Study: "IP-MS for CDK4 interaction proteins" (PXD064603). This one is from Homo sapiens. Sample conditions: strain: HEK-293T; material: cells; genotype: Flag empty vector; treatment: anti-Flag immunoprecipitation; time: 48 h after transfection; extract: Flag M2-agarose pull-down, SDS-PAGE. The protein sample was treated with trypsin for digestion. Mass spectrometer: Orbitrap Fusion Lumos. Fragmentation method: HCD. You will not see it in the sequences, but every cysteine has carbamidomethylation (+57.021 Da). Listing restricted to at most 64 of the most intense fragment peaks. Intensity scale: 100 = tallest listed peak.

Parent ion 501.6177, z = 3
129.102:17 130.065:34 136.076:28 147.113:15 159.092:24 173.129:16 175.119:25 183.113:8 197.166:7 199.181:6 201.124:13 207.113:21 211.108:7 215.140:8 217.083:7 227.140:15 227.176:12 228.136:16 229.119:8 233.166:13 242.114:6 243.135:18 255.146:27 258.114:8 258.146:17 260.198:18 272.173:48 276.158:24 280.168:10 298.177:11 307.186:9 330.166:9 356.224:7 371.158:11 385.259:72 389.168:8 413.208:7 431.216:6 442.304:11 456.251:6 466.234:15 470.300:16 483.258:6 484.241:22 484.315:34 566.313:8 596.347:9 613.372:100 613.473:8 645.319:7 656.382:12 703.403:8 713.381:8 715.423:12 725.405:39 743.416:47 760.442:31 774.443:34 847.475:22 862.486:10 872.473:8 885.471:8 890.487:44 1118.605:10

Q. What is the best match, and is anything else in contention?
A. KLDLWSFLDIPR (confidence 0.99)

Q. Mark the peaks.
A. 159.092 (imm W), 175.119 (y1), 201.124 (LD-CO internal), 227.140 (b4-NH3 2+), 229.119 (LD internal), 255.146 (y2-NH3), 272.173 (y2), 307.186 (y5 2+), 385.259 (y3), 442.304 (a4), 470.300 (b4), 483.258 (y4-NH3), 596.347 (y5-NH3), 613.372 (y5), 656.382 (b5), 715.423 (a6), 725.405 (b6-H2O), 743.416 (b6), 760.442 (y6), 847.475 (y7), 862.486 (a7), 872.473 (b7-H2O), 890.487 (b7), 1118.605 (b9)

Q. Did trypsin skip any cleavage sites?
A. Total missed: 1 (after K1).

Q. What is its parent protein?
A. Neuroepithelial cell-transforming gene 1 protein (NET1, Q7Z628), residues 301 to 312.

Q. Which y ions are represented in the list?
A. y1, y2, y3, y5, y6 and y7.

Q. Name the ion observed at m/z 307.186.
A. m/z 307.186 is due to y5 2+, that is, the last 5 residues (LDIPR), charge 2+.